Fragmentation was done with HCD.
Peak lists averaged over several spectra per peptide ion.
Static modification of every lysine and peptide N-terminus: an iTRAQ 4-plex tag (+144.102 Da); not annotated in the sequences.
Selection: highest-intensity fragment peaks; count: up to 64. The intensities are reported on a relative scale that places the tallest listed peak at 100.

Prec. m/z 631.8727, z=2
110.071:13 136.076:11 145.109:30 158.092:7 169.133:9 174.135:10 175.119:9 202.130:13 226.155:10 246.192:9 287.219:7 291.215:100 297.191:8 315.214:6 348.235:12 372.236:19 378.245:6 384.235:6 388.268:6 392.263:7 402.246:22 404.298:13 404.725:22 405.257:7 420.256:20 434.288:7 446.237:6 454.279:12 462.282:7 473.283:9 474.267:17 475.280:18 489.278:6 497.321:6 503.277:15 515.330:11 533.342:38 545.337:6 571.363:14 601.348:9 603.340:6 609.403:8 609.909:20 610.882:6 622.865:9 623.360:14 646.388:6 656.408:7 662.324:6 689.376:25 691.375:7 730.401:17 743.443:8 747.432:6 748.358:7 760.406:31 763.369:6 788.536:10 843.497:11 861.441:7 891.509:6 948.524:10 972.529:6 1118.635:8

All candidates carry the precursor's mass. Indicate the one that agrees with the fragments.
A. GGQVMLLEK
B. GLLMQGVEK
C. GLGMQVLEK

Choice C (GLGMQVLEK). Matched b and y ions by option: 7 for A, 7 for B and 12 for C.

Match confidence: almost certain, 99%
Peak identities: 145.109: whole tag | 174.135: a(1) | 202.130: b(1) | 287.219: a(2) | 291.215: y(1) | 315.214: b(2) | 372.236: b(3) | 402.246: y(2)-H2O | 420.256: y(2) | 475.280: a(4) | 503.277: b(4) | 515.330: y(3)-H2O | 533.342: y(3) | 622.865: precursor-H2O++ | 623.360: precursor-NH3++ | 730.401: b(6) | 743.443: y(5)-NH3 | 843.497: b(7) | 891.509: y(6) | 948.524: y(7) | 972.529: b(8)